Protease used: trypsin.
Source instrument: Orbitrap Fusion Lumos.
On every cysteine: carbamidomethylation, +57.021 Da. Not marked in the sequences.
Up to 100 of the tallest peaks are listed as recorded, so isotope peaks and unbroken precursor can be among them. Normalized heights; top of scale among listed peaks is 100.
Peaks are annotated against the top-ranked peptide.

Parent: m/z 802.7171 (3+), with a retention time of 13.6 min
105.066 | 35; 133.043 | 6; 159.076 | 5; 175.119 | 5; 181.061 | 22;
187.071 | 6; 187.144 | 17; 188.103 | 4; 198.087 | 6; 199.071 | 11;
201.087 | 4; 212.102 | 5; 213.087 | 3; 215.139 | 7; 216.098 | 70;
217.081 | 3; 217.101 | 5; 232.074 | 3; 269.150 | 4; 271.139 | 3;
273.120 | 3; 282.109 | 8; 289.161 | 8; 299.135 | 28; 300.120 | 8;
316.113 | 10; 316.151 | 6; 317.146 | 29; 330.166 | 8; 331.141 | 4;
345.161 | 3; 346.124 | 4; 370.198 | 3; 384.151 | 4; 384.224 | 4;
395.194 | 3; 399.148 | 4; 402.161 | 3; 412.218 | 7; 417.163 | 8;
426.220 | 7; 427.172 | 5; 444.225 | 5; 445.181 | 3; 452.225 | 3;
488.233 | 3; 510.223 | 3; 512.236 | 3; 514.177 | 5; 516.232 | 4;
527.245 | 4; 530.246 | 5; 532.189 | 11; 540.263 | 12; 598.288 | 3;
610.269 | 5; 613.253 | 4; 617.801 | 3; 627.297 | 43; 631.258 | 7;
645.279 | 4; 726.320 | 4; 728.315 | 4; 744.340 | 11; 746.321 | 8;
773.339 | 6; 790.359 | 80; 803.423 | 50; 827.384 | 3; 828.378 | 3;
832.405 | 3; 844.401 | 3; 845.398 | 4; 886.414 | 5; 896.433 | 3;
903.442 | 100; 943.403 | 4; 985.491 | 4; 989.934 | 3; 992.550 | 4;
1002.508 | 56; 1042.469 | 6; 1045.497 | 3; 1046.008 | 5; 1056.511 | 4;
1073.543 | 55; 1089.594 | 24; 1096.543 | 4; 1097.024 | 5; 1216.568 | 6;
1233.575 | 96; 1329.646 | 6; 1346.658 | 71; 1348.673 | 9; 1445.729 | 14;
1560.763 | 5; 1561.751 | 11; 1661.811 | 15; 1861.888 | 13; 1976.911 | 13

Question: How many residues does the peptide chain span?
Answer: Residues: 21.

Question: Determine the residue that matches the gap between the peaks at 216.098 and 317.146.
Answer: The interval measures 101.048 and matches threonine (T), residue mass 101.048.

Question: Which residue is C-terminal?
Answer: R (arginine).

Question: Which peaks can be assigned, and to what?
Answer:
903.442  y7
1233.575  y10
790.359  y6
1346.658  y11
216.098  b2
1002.508  y8
1073.543  y9
627.297  y5
317.146  b3
299.135  b3-H2O
187.144  int TL-CO
1661.811  y14
1445.729  y12
1861.888  y16
1976.911  y17
540.263  y4
199.071  b2-NH3
316.113  int DAE
289.161  y2
417.163  int DAET
330.166  int TLD
300.120  b3-NH3
215.139  int TL
426.220  y3
412.218  b4-H2O
773.339  y6-NH3
133.043  immonium C(cam)
1042.469  b10-H2O
1329.646  y11-NH3
187.071  int DA
316.151  int TDV
198.087  b2-H2O
1560.763  y13
175.119  y1
444.225  int VLCA
886.414  y7-NH3
159.076  int DA-CO
217.101  b2 M+1
610.269  y5-NH3
1046.008  y18++ M+1
201.087  int AE
331.141  int CAV
188.103  a2
1056.511  y9-NH3
527.245  b5-H2O
346.124  int ETD
728.315  b7-NH3
985.491  y8-NH3
943.403  b9-H2O
1045.497  y18++
232.074  int CA
598.288  b6-H2O
828.378  b8-H2O
217.081  int TD
452.225  y7++
345.161  int LCA

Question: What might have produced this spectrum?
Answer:
- SQTLDAETDVLCAVLYSNHNR - 0.99

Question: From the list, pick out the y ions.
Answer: y1, y2, y3, y4, y5, y6, y7, y8, y9, y10, y11, y12, y13, y14, y16, y17 and y18.

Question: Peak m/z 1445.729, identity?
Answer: The peak at m/z 1445.729 is assigned to y12, which represents the last 12 residues (VLCAVLYSNHNR), charge 1+.